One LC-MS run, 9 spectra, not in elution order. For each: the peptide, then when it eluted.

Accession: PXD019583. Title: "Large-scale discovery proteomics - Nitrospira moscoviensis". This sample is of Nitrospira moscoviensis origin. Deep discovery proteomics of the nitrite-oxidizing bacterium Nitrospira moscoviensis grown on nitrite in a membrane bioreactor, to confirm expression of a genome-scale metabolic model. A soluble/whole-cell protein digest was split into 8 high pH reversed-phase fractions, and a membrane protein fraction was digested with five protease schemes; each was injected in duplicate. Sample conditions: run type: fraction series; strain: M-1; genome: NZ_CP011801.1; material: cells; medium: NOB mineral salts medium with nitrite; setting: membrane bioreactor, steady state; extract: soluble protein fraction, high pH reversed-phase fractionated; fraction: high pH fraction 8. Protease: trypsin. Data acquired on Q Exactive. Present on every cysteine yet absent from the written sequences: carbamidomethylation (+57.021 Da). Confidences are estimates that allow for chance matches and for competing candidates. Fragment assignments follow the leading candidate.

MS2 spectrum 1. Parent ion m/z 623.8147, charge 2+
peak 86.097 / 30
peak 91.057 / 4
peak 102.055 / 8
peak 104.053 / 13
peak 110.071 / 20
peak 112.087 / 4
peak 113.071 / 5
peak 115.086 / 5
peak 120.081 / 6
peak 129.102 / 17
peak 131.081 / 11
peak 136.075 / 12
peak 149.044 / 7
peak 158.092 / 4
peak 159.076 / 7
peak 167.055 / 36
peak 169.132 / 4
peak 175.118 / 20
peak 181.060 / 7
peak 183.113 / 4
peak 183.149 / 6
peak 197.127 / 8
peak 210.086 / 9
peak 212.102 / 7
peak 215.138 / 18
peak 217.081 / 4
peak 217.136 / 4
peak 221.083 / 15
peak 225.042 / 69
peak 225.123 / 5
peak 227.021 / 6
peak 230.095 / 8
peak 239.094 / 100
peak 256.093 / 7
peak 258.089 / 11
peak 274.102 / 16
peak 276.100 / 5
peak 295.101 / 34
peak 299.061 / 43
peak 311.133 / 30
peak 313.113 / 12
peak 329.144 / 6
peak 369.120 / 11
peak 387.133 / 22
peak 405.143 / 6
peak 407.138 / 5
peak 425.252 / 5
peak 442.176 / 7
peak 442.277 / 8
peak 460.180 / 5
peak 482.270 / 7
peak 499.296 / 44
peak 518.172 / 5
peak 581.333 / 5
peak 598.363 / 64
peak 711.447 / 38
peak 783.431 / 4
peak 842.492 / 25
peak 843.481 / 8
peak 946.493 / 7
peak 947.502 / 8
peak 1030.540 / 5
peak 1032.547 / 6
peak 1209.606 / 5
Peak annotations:
  175.118 y1 +R
  442.277 y4 +GPL
  499.296 y5 +G
  598.363 y6 +V
  711.447 y7 +I
  842.492 y8 +M
  1030.540 y10 +GM
  217.081 b2 +ES
  274.102 b3 +G
  405.143 b4 +M
  158.092 y1-NH3
  425.252 y4-NH3
  482.270 y5-NH3
  581.333 y6-NH3
  256.093 b3-H2O
  387.133 b4-H2O
  518.172 b5-H2O
  102.055 a1
  212.102 GGP internal
  258.089 SGM-H2O internal
  276.100 SGM internal
  407.138 SGMM internal
  86.097 immonium L/I
  104.053 immonium M
  112.087 immonium R-NH3
Possible sequences:
  ESGMMIVGGPLR (confidence 0.99)
Elution time: 56.9 minutes

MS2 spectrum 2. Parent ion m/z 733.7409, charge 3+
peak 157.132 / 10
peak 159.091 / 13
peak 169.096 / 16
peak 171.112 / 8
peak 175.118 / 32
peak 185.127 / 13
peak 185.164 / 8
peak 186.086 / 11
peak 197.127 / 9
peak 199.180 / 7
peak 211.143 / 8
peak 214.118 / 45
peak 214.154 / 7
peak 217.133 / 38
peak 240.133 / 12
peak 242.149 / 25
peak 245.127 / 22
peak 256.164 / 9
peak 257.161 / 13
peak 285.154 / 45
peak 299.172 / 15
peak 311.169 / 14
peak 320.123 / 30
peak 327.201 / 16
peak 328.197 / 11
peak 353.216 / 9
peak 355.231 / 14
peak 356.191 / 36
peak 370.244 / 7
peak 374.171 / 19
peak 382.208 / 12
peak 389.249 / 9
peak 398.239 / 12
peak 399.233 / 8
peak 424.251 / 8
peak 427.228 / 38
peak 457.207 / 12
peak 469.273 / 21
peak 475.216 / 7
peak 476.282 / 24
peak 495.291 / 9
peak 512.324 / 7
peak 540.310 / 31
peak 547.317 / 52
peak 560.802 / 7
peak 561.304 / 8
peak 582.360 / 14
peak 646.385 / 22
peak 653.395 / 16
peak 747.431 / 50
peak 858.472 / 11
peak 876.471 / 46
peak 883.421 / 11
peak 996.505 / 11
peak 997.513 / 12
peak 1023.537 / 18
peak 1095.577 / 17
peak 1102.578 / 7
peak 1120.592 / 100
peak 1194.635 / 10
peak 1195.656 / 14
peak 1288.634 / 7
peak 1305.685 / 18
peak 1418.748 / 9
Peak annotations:
  175.118 y1 +R
  389.249 y3 +TL
  476.282 y4 +S
  547.317 y5 +A
  646.385 y6 +V
  747.431 y7 +T
  876.471 y8 +E
  1023.537 y9 +F
  1120.592 y10 +P
  560.802 y10++
  1305.685 y12 +GQ
  1418.748 y13 +L
  214.118 b3 +AAA
  285.154 b4 +A
  356.191 b5 +A
  427.228 b6 +A
  540.310 b7 +L
  653.395 b8 +L
  858.472 y8-H2O
  1102.578 y10-H2O
  257.161 a4
  328.197 a5
  399.233 a6
  157.132 AL-CO internal
  171.112 LG internal
  185.127 AL internal
  186.086 GQ internal
  214.154 LQ-CO internal
  217.133 PF-CO internal
  242.149 LQ internal
  245.127 PF internal
  256.164 AAL internal
  299.172 QLG internal
  327.201 AAAL internal
  355.231 LLQ internal
  374.171 PFE internal
  475.216 PFET internal
  561.304 y10++ M+1
Possible sequences:
  AAAAAALLQLGQPFETVASTLR (confidence 0.99)
Elution time: 102.3 minutes

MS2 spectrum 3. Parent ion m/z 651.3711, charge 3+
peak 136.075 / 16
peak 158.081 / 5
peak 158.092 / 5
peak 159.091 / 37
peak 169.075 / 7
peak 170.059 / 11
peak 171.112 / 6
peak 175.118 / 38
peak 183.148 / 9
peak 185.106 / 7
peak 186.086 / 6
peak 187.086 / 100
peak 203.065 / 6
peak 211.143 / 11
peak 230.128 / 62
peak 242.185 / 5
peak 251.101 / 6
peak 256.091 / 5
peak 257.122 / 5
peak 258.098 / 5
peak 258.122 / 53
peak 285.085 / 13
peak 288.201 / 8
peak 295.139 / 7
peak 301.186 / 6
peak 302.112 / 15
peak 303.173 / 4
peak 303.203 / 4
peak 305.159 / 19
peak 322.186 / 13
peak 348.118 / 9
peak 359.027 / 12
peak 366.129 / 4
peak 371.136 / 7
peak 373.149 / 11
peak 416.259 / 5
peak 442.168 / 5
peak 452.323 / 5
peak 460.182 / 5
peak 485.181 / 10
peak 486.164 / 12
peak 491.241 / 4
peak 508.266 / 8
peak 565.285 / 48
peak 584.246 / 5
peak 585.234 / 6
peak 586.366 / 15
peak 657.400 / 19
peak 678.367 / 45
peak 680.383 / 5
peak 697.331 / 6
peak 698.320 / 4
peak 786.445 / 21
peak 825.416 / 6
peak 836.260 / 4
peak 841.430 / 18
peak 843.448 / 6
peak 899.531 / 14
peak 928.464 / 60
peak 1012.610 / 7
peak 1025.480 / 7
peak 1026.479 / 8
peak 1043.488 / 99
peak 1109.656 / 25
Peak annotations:
  175.118 y1 +R
  303.173 y2 +Q
  416.259 y3 +I
  586.366 y5 +GL
  657.400 y6 +A
  786.445 y7 +E
  899.531 y8 +L
  1012.610 y9 +L
  1109.656 y10 +P
  186.086 b2 +QG
  257.122 b3 +A
  843.448 b8
  371.136 b4-NH3
  485.181 b5-H2O
  486.164 b5-NH3
  584.246 b6-H2O
  585.234 b6-NH3
  697.331 b7-H2O
  698.320 b7-NH3
  825.416 b8-H2O
  158.092 a2
  452.323 LKPL internal
Possible sequences:
  QGAMDVLKPLLEAGLIQR (confidence 0.99)
Likely interfering peptide: AWDSYLGWFR/2 at m/z 650.81, with b2 258.122, y2 322.186, b3 373.149, b4 460.182, y3 508.266, y4 565.285, y5 678.367, y6 841.430, y7 928.464, y8 1043.488
Elution time: 98.7 minutes

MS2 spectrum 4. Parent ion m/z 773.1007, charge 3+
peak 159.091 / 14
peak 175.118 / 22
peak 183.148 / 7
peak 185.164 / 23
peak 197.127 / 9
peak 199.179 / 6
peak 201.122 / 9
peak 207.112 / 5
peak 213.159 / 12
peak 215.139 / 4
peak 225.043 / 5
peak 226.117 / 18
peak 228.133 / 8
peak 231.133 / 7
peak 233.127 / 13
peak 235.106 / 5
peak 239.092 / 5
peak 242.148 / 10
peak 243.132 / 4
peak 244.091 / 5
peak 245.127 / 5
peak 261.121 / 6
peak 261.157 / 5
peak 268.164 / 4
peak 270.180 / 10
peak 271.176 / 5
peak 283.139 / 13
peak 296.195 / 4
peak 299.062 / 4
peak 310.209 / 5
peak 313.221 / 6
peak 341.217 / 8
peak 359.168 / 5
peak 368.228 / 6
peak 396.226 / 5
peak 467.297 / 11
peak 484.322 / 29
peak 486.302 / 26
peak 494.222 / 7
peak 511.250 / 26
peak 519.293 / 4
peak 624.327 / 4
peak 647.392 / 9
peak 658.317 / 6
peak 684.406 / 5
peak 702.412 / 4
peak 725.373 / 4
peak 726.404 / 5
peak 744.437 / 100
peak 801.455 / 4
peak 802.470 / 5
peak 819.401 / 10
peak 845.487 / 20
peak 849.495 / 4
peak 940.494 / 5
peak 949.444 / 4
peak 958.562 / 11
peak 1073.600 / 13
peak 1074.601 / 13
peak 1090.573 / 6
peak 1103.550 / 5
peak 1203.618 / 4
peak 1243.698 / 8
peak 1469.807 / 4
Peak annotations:
  175.118 y1 +R
  484.322 y4 +PVL
  647.392 y5 +Y
  744.437 y6 +P
  845.487 y7 +T
  958.562 y8 +L
  1073.600 y9 +D
  1243.698 y11 +GL
  213.159 b2 +LV
  270.180 b3 +G
  341.217 b4 +A
  702.412 b7 +LFT
  1074.601 b10 +FPQ
  271.176 y2-NH3
  467.297 y4-NH3
  726.404 y13-NH3++
  684.406 b7-H2O
  185.164 a2
  313.221 a4
  197.127 PV internal
  215.139 LT internal
  226.117 PQ internal
  228.133 VGA internal
  233.127 PY-CO internal
  242.148 GAL internal
  245.127 FP internal
  261.121 PY internal
  261.157 LF internal
  283.139 PQG internal
  310.209 PVL internal
  511.250 PQGLD internal
Possible sequences:
  LVGALFTFPQGLDLTPYPVLR (confidence 0.99)
Elution time: 104.1 minutes

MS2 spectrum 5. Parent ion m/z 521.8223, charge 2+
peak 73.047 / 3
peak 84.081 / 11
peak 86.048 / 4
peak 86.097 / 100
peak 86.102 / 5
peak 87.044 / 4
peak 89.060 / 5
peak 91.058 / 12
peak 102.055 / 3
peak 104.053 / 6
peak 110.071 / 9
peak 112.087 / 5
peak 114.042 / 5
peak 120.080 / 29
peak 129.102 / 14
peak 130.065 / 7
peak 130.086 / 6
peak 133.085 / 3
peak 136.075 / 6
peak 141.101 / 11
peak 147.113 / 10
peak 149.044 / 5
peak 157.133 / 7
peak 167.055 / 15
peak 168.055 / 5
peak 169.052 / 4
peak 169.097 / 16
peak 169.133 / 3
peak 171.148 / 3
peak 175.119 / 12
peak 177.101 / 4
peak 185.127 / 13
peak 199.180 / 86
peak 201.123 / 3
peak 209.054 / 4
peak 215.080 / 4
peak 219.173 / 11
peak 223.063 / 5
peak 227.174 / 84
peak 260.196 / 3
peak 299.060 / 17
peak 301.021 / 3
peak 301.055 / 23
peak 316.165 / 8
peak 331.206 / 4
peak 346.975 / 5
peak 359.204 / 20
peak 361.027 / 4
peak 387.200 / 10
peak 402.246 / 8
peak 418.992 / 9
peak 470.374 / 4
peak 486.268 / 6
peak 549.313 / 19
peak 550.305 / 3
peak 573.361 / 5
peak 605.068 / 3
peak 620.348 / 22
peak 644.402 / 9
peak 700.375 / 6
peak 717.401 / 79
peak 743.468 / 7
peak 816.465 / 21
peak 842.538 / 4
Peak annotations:
  175.119 y1 +R
  331.206 y3 +VG
  402.246 y4 +A
  549.313 y5 +F
  620.348 y6 +A
  717.401 y7 +P
  359.204 y7++
  816.465 y8 +V
  227.174 b2 +II
  700.375 y7-NH3
  199.180 a2
  141.101 PA-CO internal
  169.097 PA internal
  316.165 PAF internal
  387.200 PAFA internal
  486.268 PAFAV internal
  86.097 immonium L/I
  112.087 immonium R-NH3
  120.080 immonium F
Possible sequences:
  IIVPAFAVGR (confidence 0.99)
Elution time: 63.1 minutes

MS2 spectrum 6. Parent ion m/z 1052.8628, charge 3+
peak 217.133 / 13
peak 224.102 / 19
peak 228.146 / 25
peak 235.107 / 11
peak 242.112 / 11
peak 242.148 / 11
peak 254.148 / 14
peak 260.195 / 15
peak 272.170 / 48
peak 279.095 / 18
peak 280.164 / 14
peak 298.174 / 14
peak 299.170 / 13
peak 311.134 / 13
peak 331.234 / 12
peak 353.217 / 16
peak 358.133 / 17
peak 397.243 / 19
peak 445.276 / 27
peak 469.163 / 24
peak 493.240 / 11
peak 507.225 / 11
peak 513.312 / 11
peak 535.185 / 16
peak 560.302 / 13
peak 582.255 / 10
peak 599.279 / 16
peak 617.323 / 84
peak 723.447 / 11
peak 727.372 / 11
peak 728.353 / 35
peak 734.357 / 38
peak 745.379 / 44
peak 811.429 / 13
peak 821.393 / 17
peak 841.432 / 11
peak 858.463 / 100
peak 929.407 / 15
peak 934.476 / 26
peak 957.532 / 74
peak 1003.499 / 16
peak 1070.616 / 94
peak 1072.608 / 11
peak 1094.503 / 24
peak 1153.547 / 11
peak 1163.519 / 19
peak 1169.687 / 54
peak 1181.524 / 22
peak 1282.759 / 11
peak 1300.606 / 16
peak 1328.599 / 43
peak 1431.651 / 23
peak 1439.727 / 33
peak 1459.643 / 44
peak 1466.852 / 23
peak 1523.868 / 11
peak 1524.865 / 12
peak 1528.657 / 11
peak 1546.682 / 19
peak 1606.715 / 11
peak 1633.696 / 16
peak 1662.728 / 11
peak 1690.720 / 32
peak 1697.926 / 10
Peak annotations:
  260.195 y2 +IK
  331.234 y3 +A
  445.276 y4 +N
  560.302 y5 +D
  617.323 y6 +G
  745.379 y7 +Q
  858.463 y8 +L
  957.532 y9 +V
  1070.616 y10 +L
  1169.687 y11 +V
  1282.759 y12 +L
  1466.852 y14 +PS
  1523.868 y15 +G
  1697.926 y17 +SS
  228.146 b2 +AR
  734.357 b6
  821.393 b7 +S
  934.476 b8 +L
  1094.503 b9 +C
  1181.524 b10 +S
  1328.599 b11 +F
  1459.643 b12 +M
  1546.682 b13 +S
  1633.696 b14 +S
  1690.720 b15 +G
  727.372 y7-H2O
  728.353 y7-NH3
  841.432 y8-NH3
  1163.519 b10-H2O
  1528.657 b13-H2O
  929.407 b17-NH3++
  1153.547 a10
  1300.606 a11
  1431.651 a12
  1662.728 a15
  224.102 SGP-H2O internal
  235.107 SF internal
  242.112 SGP internal
  242.148 LQ internal
  280.164 PSL-H2O internal
  298.174 PSL internal
  299.170 LQG internal
  358.133 GDNA internal
  397.243 PSLV internal
  507.225 PFFD internal
  1524.865 y15 M+1
Possible sequences:
  ARPFFDSLCSFMSSGPSLVLVLQGDNAIK (confidence 0.99)
Elution time: 104.0 minutes

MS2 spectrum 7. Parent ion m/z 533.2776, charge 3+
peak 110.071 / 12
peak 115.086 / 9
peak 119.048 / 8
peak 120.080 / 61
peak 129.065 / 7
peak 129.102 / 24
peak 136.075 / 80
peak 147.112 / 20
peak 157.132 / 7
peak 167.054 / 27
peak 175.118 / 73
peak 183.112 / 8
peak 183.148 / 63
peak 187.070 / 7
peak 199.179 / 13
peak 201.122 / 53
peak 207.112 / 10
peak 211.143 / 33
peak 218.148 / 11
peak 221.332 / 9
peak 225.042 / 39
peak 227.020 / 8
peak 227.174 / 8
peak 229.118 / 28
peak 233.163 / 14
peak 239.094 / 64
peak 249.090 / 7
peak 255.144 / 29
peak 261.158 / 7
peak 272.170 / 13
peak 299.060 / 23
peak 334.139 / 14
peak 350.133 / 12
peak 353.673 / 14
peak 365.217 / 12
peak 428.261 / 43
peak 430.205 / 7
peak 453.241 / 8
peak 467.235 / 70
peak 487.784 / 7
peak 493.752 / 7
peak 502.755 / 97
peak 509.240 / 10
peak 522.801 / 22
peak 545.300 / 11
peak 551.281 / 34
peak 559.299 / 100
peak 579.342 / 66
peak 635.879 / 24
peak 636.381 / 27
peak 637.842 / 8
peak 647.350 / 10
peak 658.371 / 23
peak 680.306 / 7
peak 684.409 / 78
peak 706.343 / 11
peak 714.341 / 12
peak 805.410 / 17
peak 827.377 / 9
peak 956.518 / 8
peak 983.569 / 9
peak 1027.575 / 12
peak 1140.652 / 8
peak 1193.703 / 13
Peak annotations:
  175.118 y1 +R
  272.170 y2 +P
  428.261 y4 +GV
  559.299 y5 +M
  658.371 y6 +V
  545.300 y10++
  261.158 b2 +FI
  509.240 b4 +TM[Oxidation]
  827.377 b7 +FGN
  255.144 y2-NH3
  233.163 a2
  120.080 immonium F
Possible sequences:
  FITM[Oxidation]FGNIVMGVPR (confidence 0.99)
Likely interfering peptide: RPWEHVQALVGAAYGEFAK/4 at m/z 533.03, with y1 147.112, y2 218.148, y3 365.217, y5 551.281, b5 706.343, y6 714.341, b6 805.410
Elution time: 85.4 minutes

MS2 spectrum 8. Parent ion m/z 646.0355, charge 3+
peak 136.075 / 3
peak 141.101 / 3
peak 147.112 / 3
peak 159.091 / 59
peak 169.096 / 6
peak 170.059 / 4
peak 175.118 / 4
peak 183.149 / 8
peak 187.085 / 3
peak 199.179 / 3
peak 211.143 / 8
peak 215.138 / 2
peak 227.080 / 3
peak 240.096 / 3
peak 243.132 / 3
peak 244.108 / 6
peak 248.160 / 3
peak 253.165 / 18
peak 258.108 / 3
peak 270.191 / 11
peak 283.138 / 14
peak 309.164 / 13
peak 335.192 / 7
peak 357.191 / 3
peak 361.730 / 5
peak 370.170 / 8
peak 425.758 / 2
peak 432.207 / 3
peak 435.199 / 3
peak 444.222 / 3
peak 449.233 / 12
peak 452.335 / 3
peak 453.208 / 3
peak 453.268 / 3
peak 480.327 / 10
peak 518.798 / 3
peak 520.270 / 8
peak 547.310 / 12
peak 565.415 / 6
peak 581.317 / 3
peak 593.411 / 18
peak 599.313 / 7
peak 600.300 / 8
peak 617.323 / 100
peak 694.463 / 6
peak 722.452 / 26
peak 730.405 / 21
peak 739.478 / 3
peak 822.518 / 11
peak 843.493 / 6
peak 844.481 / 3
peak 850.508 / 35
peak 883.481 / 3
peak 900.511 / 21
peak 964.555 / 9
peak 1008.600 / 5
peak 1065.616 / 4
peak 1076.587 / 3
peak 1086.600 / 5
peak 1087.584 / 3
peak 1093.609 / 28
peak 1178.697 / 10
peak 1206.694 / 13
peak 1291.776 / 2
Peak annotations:
  147.112 y1 +K
  248.160 y2 +T
  335.192 y3 +S
  449.233 y4 +N
  520.270 y5 +A
  617.323 y6 +P
  309.164 y6++
  730.405 y7 +L
  843.493 y8 +L
  900.511 y9 +G
  270.191 b2 +IR
  480.327 b4 +PI
  593.411 b5 +L
  722.452 b6 +E
  361.730 b6++
  850.508 b7 +Q
  425.758 b7++
  518.798 b8++ +W
  1093.609 b9 +G
  547.310 b9++
  1206.694 b10 +L
  432.207 y4-NH3
  599.313 y6-H2O
  600.300 y6-NH3
  357.191 y7-NH3++
  883.481 y9-NH3
  253.165 b2-NH3
  175.118 b3-H2O++
  1076.587 b9-NH3
  452.335 a4
  565.415 a5
  694.463 a6
  822.518 a7
  1065.616 a9
  1178.697 a10
  141.101 PA-CO internal
  169.096 PA internal
  183.149 PI-CO internal
  211.143 PI internal
  215.138 LE-CO internal
  240.096 EQ-H2O internal
  243.132 LE internal
  244.108 WG internal
  258.108 EQ internal
  283.138 PAN internal
  370.170 PANS internal
  453.268 PILE internal
  159.091 immonium W
Possible sequences:
  IRPILEQWGLLPANSTK (confidence 0.99)
Elution time: 78.1 minutes

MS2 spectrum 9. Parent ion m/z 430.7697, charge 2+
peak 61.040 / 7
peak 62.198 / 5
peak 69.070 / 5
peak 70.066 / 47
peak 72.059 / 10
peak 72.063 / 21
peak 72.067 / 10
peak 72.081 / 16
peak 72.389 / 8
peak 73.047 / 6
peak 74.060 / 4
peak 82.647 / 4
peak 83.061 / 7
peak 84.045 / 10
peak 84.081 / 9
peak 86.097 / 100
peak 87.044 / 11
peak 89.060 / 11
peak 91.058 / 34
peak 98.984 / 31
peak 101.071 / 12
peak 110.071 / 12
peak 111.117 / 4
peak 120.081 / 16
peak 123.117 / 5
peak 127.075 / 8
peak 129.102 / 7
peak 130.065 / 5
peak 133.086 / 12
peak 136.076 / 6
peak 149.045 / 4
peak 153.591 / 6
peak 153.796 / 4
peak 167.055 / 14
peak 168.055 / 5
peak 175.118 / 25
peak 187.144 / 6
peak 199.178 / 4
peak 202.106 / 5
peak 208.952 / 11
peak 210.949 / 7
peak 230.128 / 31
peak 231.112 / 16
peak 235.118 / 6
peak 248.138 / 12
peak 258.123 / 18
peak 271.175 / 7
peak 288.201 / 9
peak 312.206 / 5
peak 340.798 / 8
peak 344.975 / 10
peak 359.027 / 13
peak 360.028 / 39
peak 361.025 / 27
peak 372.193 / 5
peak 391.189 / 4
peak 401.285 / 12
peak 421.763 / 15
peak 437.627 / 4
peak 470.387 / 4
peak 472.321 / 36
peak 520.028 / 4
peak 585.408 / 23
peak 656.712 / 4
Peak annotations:
  175.118 y1 +R
  288.201 y2 +L
  401.285 y3 +L
  472.321 y4 +A
  585.408 y5 +I
  271.175 y2-NH3
  258.123 b2-H2O
  372.193 b3-NH3
  101.071 a1
  248.138 a2
  421.763 p-H2O++
  84.045 immonium Q-NH3
  86.097 immonium L/I
  120.081 immonium F
Possible sequences:
  QFIALLR (confidence 0.99)
Elution time: 56.5 minutes